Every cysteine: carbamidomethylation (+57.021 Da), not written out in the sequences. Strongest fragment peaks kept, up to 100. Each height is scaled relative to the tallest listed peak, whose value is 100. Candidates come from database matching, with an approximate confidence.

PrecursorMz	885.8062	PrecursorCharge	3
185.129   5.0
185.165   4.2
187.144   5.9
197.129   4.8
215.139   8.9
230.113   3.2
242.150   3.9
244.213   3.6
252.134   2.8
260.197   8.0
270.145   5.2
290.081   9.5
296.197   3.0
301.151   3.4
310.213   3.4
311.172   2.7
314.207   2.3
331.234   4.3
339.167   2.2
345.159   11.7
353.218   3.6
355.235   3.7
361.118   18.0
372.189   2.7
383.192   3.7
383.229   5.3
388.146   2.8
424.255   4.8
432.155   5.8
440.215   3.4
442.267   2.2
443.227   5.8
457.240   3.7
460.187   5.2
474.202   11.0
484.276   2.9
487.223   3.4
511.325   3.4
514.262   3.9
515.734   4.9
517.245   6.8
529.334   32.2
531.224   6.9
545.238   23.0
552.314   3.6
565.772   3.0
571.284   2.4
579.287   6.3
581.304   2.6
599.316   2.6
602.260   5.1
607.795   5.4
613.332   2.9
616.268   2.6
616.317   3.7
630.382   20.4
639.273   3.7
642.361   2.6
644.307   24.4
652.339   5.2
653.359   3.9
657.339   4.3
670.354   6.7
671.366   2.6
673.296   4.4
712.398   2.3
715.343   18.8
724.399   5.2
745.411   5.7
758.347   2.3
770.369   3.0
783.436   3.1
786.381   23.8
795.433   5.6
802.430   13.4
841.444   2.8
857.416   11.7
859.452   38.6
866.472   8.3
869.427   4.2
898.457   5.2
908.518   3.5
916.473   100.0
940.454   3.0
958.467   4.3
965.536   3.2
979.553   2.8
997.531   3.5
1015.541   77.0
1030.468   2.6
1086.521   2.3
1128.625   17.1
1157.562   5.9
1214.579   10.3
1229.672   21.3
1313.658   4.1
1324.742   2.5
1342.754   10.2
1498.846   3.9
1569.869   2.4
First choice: ALCEAVAAATQAGVLTIVGGGDTPTALK, 0.99
PTMs: only the fixed ones | Formula: C114H195N31O39S | Mass error: +0.7 ppm | Matched intensity: 75% | Bond coverage: 24 of 27 | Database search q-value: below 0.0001 | Protein: Phosphoglycerate kinase (EHI_188180, C4M192) | Residues: 351-378 | Taxon: Entamoeba histolytica | Order not shown by the fragments: A1-L2, P24-T25, L27-K28
Peak annotations:
* 916.47 = y10
* 1015.54 = y11
* 859.45 = y9
* 529.33 = y5
* 644.31 = b6
* 786.38 = b8
* 545.24 = b5
* 1229.67 = y13
* 630.38 = y6
* 715.34 = b7
* 361.12 = int. CEA
* 1128.63 = y12
* 802.43 = y8
* 345.16 = b3
* 857.42 = b9
* 474.20 = b4
* 1214.58 = b13
* 1342.75 = y14
* 290.08 = int. CE
* 215.14 = int. LT
* 260.20 = y2
* 517.25 = a5
* 187.14 = int. LT-28
* 1157.56 = b12
* 745.41 = y7
* 383.23 = int. PTAL
* 270.15 = int. PTA
* 898.46 = y10-18
* 460.19 = int. CEAV
* 185.13 = b2
* 197.13 = int. LT-18
* 958.47 = b10
* 331.23 = y3
* 1313.66 = b14
* 1498.85 = y16
* 242.15 = int. AVA
* 997.53 = y11-18
* 301.15 = int. ATQ
* 511.33 = y5-18
* 230.11 = int. TQ
* 940.45 = b10-18
* 252.13 = int. PTA-18
* 841.44 = y9-18
* 372.19 = int. AATQ
* 1324.74 = y14-18
* 314.21 = y3-17
* 1086.52 = b11

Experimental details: Species: Entamoeba histolytica HM-1:IMSS. The sample: strain: HM-1:IMSS; material: trophozoites; genotype: HA-EhRacM overexpression; treatment: DSP crosslinking; medium: BIS medium; extract: anti-HA co-immunoprecipitation eluate. The proteins had been digested by trypsin. Instrument | Orbitrap Fusion Lumos.